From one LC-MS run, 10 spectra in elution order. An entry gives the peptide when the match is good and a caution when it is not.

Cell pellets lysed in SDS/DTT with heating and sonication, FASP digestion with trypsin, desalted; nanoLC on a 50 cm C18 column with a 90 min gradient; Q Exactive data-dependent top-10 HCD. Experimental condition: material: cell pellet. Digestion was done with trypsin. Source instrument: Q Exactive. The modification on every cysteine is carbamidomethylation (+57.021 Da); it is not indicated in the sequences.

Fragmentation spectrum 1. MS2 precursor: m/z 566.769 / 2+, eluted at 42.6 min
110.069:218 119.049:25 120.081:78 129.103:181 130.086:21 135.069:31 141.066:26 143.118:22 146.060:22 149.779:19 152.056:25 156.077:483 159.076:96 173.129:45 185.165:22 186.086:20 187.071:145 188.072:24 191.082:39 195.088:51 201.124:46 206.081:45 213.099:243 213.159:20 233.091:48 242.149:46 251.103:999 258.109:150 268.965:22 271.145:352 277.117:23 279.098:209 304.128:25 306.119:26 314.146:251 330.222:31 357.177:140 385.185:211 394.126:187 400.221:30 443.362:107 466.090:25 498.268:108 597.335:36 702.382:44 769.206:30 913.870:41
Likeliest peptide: DYDAAVIATGH
Conf.: near certain, 99%
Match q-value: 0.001
Assigned peaks: 110.069 (imm H), 141.066 (internal-TG-H2O), 156.077 (y1), 159.076 (internal-TG), 185.165 (internal-VI-CO), 187.071 (internal-DA), 195.088 (y2-H2O), 213.099 (y2), 213.159 (internal-VI), 242.149 (internal-AAV), 251.103 (a2), 258.109 (internal-DAA), 279.098 (b2), 314.146 (y3), 357.177 (internal-DAAV), 385.185 (y4), 394.126 (b3), 498.268 (y5), 597.335 (y6)

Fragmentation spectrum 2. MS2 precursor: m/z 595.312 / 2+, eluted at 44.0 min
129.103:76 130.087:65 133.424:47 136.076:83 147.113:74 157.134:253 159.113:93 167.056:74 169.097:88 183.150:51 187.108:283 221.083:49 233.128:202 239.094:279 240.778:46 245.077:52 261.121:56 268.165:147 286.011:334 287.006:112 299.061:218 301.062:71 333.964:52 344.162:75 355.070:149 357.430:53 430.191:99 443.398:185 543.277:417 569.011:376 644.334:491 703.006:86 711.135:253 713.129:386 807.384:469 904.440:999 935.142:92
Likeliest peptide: VSVPYTLN[-17.0265]GEK
Conf.: likely, 70%
Other contenders: none of these (long shot, 30%)
Assigned peaks: 129.103 (y1-H2O), 130.087 (y1-NH3), 136.076 (imm Y), 147.113 (y1), 159.113 (a2), 169.097 (b2-H2O), 187.108 (b2), 233.128 (internal-PY-CO), 261.121 (internal-PY), 268.165 (b3-H2O), 430.191 (y4), 543.277 (y5), 644.334 (y6), 807.384 (y7), 904.440 (y8)

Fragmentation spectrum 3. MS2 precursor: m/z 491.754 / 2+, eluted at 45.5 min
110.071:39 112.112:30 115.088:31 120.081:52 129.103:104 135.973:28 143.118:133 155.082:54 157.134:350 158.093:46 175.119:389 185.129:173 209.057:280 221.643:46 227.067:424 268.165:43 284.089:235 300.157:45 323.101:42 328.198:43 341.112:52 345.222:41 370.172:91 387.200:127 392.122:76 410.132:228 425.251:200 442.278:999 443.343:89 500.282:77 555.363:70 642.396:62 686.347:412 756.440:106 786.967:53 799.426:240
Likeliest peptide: EN[-17.0265]GGSIPGIR
Conf.: likely, 75%
Other contenders: none of these (long shot, 25%)
Assigned peaks: 155.082 (internal-PG), 158.093 (y1-NH3), 175.119 (y1), 209.057 (b2-H2O), 227.067 (b2), 268.165 (internal-IPG), 284.089 (b3), 323.101 (b4-H2O), 328.198 (y3-NH3), 341.112 (b4), 345.222 (y3), 410.132 (b5-H2O), 425.251 (y4-NH3), 442.278 (y4), 555.363 (y5), 642.396 (y6), 756.440 (y8)

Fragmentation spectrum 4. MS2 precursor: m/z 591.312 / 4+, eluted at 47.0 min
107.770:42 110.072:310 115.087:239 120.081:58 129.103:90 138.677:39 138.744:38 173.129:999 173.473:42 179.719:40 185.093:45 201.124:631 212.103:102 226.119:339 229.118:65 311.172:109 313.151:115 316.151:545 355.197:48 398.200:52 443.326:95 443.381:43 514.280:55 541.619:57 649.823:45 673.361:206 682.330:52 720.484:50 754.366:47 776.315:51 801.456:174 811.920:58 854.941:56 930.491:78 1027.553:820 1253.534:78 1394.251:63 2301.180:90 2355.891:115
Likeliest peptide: SLDLPQSPNVFHPEKPSAVGSR
Conf.: very likely, 90%
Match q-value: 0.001
Assigned peaks: 110.072 (imm H), 120.081 (imm F), 173.129 (a2), 185.093 (internal-SP), 201.124 (b2), 212.103 (internal-PN), 226.119 (internal-PQ), 229.118 (internal-LD), 311.172 (internal-PNV), 313.151 (internal-PQS), 316.151 (b3), 355.197 (internal-PEK), 398.200 (internal-SPNV), 514.280 (y10++), 673.361 (y7), 801.456 (y8), 854.941 (y16++), 930.491 (y9), 1027.553 (y10)

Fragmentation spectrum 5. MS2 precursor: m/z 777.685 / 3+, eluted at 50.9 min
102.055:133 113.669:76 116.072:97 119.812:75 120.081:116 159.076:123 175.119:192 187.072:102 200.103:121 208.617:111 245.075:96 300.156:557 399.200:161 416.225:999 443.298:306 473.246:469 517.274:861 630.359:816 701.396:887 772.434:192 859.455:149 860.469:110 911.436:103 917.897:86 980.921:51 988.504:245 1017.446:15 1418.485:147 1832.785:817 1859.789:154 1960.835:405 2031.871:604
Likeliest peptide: ADIAQTFGSGEEDESAAITPSGR and a sodium ion in place of a proton (+21.982 Da), position not fixed by the fragments
Conf.: very likely, 90%
Assigned peaks: 102.055 (imm E), 120.081 (imm F), 159.076 (a2), 175.119 (y1), 187.072 (b2), 200.103 (y4-NH3++), 208.617 (y4++), 245.075 (internal-ED), 300.156 (b3), 399.200 (y4-NH3), 416.225 (y4), 517.274 (y5), 630.359 (y6), 701.396 (y7), 772.434 (y8), 859.455 (y9), 980.921 (y19++), 988.504 (y10), 1832.785 (y18), 1960.835 (y19), 2031.871 (y20)

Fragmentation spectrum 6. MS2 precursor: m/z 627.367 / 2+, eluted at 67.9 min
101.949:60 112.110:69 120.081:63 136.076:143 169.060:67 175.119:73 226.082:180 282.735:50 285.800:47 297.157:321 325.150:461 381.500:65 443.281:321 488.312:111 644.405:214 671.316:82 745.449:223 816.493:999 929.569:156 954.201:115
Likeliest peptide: AN[-17.0265]GVIATGVLLSR
Conf.: likely, 75%
Other contenders: none of these (long shot, 25%)
Assigned peaks: 169.060 (b2), 175.119 (y1), 226.082 (b3), 297.157 (a4), 325.150 (b4), 488.312 (y4), 644.405 (y6), 745.449 (y7), 816.493 (y8), 929.569 (y9)

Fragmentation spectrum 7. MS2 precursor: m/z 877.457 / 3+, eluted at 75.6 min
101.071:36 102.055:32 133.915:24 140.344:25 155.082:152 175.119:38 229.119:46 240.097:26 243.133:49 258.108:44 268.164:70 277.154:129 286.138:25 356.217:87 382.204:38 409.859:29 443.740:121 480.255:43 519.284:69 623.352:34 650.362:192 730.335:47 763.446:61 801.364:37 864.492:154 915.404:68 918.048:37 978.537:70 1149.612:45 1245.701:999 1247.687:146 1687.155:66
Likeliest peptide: no confident match

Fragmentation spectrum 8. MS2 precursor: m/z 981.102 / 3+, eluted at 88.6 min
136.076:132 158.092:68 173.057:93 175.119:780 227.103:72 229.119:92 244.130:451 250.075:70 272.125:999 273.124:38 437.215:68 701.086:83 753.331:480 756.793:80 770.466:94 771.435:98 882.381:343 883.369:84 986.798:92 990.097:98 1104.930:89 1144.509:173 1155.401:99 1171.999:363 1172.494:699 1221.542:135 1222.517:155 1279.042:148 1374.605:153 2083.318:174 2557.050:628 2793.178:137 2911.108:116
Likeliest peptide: DGVIDVGEAQTMETVTEYVEGMQFDR with a sodium ion in place of a proton (+21.982 Da); the site is not settled
Conf.: toss-up, 40%
Other contenders: none of these (toss-up, 60%)
Assigned peaks: 136.076 (imm Y), 158.092 (y1-NH3), 173.057 (b2), 175.119 (y1), 229.119 (internal-ID), 244.130 (a3), 272.125 (b3), 273.124 (y2-NH3), 437.215 (y3), 753.331 (y6), 882.381 (y7), 1144.509 (y9), 1171.999 (y20++), 1172.494 (y20++ 13C), 1221.542 (y21++), 1279.042 (y22++), 1374.605 (y11), 2557.050 (y22)

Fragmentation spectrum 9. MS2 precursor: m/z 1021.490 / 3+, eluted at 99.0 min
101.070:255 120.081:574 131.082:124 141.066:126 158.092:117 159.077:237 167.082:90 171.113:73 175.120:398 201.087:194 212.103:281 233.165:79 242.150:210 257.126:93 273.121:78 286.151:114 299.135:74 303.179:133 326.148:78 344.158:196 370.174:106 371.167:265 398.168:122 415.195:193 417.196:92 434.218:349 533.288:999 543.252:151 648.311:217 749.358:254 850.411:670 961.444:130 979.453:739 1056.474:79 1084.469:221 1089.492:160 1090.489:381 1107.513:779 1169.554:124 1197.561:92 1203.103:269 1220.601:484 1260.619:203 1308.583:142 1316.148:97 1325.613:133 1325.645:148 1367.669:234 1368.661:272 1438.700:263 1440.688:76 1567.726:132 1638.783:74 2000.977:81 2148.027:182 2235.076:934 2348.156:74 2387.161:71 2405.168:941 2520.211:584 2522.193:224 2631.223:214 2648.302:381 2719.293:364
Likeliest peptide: none found

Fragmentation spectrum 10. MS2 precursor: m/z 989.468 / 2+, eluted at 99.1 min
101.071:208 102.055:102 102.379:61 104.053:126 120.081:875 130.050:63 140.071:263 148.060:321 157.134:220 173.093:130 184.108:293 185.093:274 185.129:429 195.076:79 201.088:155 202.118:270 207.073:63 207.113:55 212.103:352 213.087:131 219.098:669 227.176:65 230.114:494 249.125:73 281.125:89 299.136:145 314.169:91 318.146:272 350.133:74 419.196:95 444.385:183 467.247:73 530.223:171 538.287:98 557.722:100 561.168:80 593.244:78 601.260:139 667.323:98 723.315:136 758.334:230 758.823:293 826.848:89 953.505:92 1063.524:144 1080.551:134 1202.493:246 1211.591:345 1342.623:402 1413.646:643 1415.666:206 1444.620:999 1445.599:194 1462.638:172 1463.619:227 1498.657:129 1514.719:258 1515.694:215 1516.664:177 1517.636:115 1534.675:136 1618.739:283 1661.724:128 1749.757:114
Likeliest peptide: QTSFTAMMQTALEAIIAE, carrying a sodium ion in place of a proton (+21.982 Da) at an undetermined site
Conf.: very likely, 90%
Assigned peaks: 101.071 (a1), 102.055 (imm E), 104.053 (imm M), 120.081 (imm F), 130.050 (y1-H2O), 148.060 (y1), 157.134 (internal-AL-CO), 173.093 (internal-TA), 185.129 (internal-AL), 201.088 (y2-H2O), 202.118 (a2), 212.103 (b2-H2O), 213.087 (b2-NH3), 219.098 (y2), 227.176 (internal-II), 230.114 (b2), 299.136 (b3-H2O), 314.169 (y3-H2O), 667.323 (y6), 1063.524 (y10-NH3), 1080.551 (y10), 1211.591 (y11), 1342.623 (y12), 1413.646 (y13), 1444.620 (b13-H2O), 1445.599 (b13-NH3), 1462.638 (b13), 1514.719 (y14), 1516.664 (b14-NH3)